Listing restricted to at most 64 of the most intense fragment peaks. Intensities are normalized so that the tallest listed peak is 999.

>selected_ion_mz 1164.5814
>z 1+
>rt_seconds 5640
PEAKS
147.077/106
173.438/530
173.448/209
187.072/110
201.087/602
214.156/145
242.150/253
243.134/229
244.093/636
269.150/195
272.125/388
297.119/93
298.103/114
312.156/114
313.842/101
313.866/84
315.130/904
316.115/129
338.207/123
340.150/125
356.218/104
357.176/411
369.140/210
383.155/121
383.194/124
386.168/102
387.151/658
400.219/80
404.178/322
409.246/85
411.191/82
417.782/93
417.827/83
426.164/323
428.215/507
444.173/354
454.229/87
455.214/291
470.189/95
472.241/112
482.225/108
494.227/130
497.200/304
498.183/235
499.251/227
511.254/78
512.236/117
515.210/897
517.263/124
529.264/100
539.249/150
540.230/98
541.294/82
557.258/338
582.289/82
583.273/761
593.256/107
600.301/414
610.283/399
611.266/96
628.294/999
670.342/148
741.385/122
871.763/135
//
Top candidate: AEADQIIEYL (confidence 98%)
Mass error: +2.7 ppm
Intensity explained: 49%
Backbone bonds with an ion: 6 of 9
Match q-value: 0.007
Protein match: Aminoacyl tRNA synthase complex-interacting multifunctional protein 1 (AIMP1, Q12904)
Residues: 16-25
Protein's organism: Homo sapiens
Neutral mass: 1163.574 Da
Matched peaks: 628.294 [b6], 315.130 [internal ADQ], 515.210 [b5], 387.151 [b4], 201.087 [b2], 428.215 [internal ADQI], 600.301 [a6], 357.176 [internal DQI], 610.283 [b6-H2O], 272.125 [b3], 444.173 [internal EADQ], 497.200 [b5-H2O], 498.183 [b5-NH3], 316.115 [internal EAD], 338.207 [internal IIE-H2O], 741.385 [b7], 298.103 [internal EAD-H2O], 356.218 [internal IIE], 611.266 [b6-NH3]

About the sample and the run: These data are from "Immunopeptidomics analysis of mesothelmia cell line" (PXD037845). The sample was obtained from Homo sapiens. Keep in mind that nobody digested this sample with a protease before measuring it. Which instrument? Orbitrap Fusion.